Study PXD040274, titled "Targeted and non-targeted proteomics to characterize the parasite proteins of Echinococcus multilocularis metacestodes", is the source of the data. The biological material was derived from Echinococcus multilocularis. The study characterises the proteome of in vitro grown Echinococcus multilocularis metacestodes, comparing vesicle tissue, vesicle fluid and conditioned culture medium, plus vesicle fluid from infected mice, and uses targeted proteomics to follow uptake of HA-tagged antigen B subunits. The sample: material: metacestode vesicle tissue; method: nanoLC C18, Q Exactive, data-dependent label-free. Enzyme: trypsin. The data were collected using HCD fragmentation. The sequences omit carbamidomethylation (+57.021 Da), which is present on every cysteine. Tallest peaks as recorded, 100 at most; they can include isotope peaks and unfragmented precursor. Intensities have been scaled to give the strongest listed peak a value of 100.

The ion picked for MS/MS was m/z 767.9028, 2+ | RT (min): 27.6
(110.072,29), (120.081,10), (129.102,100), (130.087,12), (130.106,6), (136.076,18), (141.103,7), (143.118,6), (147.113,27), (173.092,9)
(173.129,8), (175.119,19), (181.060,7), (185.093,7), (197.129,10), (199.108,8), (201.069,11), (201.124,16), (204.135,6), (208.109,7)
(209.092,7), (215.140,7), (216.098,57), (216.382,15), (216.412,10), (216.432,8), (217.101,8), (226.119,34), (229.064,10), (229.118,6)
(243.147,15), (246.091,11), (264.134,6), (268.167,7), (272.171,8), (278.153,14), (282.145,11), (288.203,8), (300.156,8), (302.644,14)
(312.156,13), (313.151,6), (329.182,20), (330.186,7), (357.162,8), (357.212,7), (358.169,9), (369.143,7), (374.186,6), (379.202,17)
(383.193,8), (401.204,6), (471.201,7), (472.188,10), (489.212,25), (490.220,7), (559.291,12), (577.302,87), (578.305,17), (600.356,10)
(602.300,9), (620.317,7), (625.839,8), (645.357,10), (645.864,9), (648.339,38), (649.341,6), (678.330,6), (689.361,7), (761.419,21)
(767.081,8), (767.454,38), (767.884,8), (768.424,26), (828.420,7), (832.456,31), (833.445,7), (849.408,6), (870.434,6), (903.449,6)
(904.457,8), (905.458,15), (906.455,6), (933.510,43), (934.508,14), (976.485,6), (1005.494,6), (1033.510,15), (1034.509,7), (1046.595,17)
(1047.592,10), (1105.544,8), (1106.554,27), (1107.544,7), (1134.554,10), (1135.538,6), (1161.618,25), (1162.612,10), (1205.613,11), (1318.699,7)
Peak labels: 147.113: y1 | 278.153: y2 | 379.202: y3 | 577.302: y5 | 648.339: y6 | 761.419: y7 | 832.456: y8 | 933.510: y9 | 1046.595: y10 | 1161.618: y11 | 645.357: y12++ | 246.091: b2 | 374.186: b3 | 489.212: b4 | 602.300: b5 | 129.102: y1-H2O | 130.087: y1-NH3 | 559.291: y5-H2O | 229.064: b2-NH3 | 357.162: b3-NH3 | 471.201: b4-H2O | 472.188: b4-NH3 | 870.434: b8-NH3 | 282.145: int(PTT-H2O) | 300.156: int(PTT) | 357.212: int(KDL) | 401.204: int(DLTA) | 130.106: y1-H2O M+1 | 490.220: b4 M+1 | 578.305: y5 M+1 | 645.864: y12++ M+1 | 649.341: y6 M+1 | 934.508: y9 M+1 | 1047.592: y10 M+1 | 1162.612: y11 M+1
Proposed peptide: MNKDLTALAPTTMK, probability 99%
Formula: C65H115N17O21S2; Calculated mass: 1533.7895 Da; Precursor mass error: +1.0 ppm; Observed mass: 1533.791 Da